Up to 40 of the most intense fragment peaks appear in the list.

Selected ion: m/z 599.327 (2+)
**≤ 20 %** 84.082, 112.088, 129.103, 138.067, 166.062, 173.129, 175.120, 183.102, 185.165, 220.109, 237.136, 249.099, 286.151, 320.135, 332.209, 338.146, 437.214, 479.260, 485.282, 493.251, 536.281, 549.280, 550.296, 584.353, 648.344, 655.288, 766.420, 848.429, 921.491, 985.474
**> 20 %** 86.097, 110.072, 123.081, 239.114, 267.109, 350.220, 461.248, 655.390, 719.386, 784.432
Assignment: LVHEAVVM(ox)QR [0.99]
Modified residues: oxidation on M8; Bond coverage: 6 of 9; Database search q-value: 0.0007; Source protein: Large ribosomal subunit protein uL4 (rplD, A0A0K2G9L7); Peptide ends: one end was not made by the enzyme
Assigned peaks: y1 (175.12) | y4 (549.28) | y5 (648.34) | y6 (719.39) | y7 (848.43) | y8 (985.47) | y8 2+ (493.25) | b3 (350.22) | b4 (479.26) | b5 (550.30) | y2-NH3 (286.15) | y4-CH4SO (485.28) | y5-CH4SO (584.35) | y6-CH4SO (655.39) | y7-CH4SO (784.43) | y8-CH4SO (921.49) | b3-H2O (332.21) | b4-H2O (461.25) | a2 (185.17) | int VH (237.14) | int HE-CO (239.11) | int HE-H2O (249.10) | int HE (267.11) | int HEA-H2O (320.14) | int HEA (338.15) | int VHEA (437.21) | imm L/I (86.10) | imm H (110.07) | imm R-NH3 (112.09)

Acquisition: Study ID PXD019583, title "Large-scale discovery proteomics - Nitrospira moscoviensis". The sample comes from Nitrospira moscoviensis. Recorded for this sample: strain: M-1; genome: NZ_CP011801.1; material: cells; medium: NOB mineral salts medium with nitrite; setting: membrane bioreactor, steady state; extract: membrane protein fraction (DDM solubilised). The digest was prepared with trypsin. Analysis was carried out on Q Exactive.